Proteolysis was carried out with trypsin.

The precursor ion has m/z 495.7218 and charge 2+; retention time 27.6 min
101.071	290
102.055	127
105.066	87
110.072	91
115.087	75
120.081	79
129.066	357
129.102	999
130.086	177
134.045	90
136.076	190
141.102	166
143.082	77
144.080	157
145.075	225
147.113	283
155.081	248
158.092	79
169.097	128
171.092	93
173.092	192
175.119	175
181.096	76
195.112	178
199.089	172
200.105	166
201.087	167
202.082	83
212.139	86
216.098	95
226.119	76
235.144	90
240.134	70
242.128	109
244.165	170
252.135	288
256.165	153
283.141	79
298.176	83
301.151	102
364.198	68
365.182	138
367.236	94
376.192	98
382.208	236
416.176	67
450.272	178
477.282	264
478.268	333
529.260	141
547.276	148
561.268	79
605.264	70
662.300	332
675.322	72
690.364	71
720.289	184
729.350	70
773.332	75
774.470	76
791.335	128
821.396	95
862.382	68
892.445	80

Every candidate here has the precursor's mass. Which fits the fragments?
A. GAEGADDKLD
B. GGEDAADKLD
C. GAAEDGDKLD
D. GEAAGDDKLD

The peptide is GAAEDGDKLD (C).

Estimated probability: 99%
What each peak is: a2 at 101.071; immonium E at 102.055; b2 at 129.066; y1 at 134.045; b3 at 200.105; y5-H2O at 529.260; y5 at 547.276; y6 at 662.300; y7-H2O at 773.332; y7 at 791.335; y8 at 862.382